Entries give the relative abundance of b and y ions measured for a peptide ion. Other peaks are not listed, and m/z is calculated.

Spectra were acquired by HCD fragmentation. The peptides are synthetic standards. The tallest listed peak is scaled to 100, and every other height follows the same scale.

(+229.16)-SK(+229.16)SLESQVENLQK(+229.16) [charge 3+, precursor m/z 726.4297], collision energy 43
317.20	16	b1
337.73	12	b2(2+)
376.28	100	y1
381.25	33	b3(2+)
437.79	31	b4(2+)
502.31	87	b5(2+)
504.33	65	y2
545.83	52	b6(2+)
609.86	85	b7(2+)
617.42	26	y3
659.39	19	b8(2+)
674.46	8	b2
723.91	14	b9(2+)
731.46	21	y4
761.49	10	b3
780.94	7	b10(2+)
860.50	15	y5
874.58	7	b4
959.57	5	y6
1003.62	13	b5
1090.65	8	b6
1174.66	2	y8
1218.71	7	b7
1317.78	1	b8

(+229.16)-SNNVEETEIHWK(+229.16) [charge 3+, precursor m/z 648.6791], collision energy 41
317.20	5	b1
350.21	24	y3(2+)
376.28	70	y1
406.75	1	y4(2+)
431.25	12	b2
545.29	53	b3
562.36	100	y2
644.36	38	b4
699.41	29	y3
773.40	36	b5
812.50	5	y4
902.44	24	b6
941.54	2	y5
1003.49	14	b7
1042.59	2	y6
1132.53	24	b8
1245.62	4	b9
1300.67	1	y8

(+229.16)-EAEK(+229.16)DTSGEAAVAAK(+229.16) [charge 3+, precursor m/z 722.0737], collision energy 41
359.21	43	b1
376.28	76	y1
430.25	22	b2
447.31	69	y2
458.78	8	b4(2+)
473.28	3	y8(2+)
516.29	79	b5(2+)
516.80	49	y9(2+)
518.35	100	y3
559.29	31	b3
566.82	11	b6(2+)
567.32	6	y10(2+)
610.33	11	b7(2+)
617.42	41	y4
624.84	4	y11(2+)
638.84	22	b8(2+)
688.46	28	y5
703.36	93	b9(2+)
738.88	80	b10(2+)
759.49	20	y6
774.40	61	b11(2+)
803.46	5	y12(2+)
823.94	18	b12(2+)
859.45	12	b13(2+)
888.54	5	y7
903.50	7	y14(2+)
945.56	12	y8
1031.58	12	b5
1032.59	13	y9
1133.64	16	y10
1405.72	7	b9
1476.76	5	b10
1547.80	5	b11

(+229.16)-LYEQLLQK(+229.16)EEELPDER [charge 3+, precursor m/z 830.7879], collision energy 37
175.12	23	y1
304.16	100	y2
343.25	16	b1
419.19	1	y3
506.32	7	b2
516.24	9	y4
629.33	9	y5
635.36	10	b3
687.36	3	y9(2+)
737.96	5	b8(2+)
751.39	3	y10(2+)
758.37	4	y6
763.42	13	b4
802.48	7	b9(2+)
807.93	3	y11(2+)
864.47	2	y12(2+)
867.00	8	b10(2+)
876.50	10	b5
887.41	4	y7
928.50	3	y13(2+)
931.52	20	b11(2+)
988.06	8	b12(2+)
989.59	5	b6
993.02	2	y14(2+)
1016.45	3	y8
1074.55	5	y15(2+)
1094.10	17	b14(2+)
1117.65	3	b7
1158.62	4	b15(2+)
1373.71	1	y9
1501.77	1	y10

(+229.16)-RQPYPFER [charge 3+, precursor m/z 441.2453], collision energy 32
175.12	47	y1
193.64	13	b1(2+)
226.12	2	y3(2+)
257.67	20	b2(2+)
274.64	11	y4(2+)
304.16	3	y2
306.19	6	b3(2+)
386.27	11	b1
387.73	28	b4(2+)
404.70	1	y6(2+)
436.25	15	b5(2+)
451.23	10	y3
509.79	26	b6(2+)
514.33	1	b2
548.28	100	y4
574.31	41	b7(2+)
711.35	6	y5
774.45	3	b4
808.40	20	y6
936.46	2	y7

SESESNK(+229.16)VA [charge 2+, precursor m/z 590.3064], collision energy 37
189.12	10	y2
217.08	100	b2
304.11	29	b3
433.16	4	b4
496.25	5	b7(2+)
546.38	22	y3
660.42	27	y4
747.46	67	y5
876.50	17	y6
963.53	43	y7

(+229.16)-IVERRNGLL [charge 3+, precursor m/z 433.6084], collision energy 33
132.10	66	y1
245.19	8	y2
343.25	34	b1
364.24	8	b4(2+)
364.73	100	y6(2+)
429.25	3	y7(2+)
442.32	18	b2
478.79	21	y8(2+)
499.31	3	b6(2+)
527.82	8	b7(2+)
572.35	76	y5
584.36	5	b8(2+)

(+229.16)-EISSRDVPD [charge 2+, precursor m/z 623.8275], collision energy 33
231.10	63	y2
330.17	2	y3
359.21	17	b1
401.73	11	b5(2+)
459.25	100	b6(2+)
472.30	7	b2
508.78	44	b7(2+)
557.31	17	b8(2+)
559.33	4	b3
601.29	1	y5
646.36	3	b4
688.33	2	y6
775.36	5	y7
888.44	9	y8
917.49	2	b6
1016.56	3	b7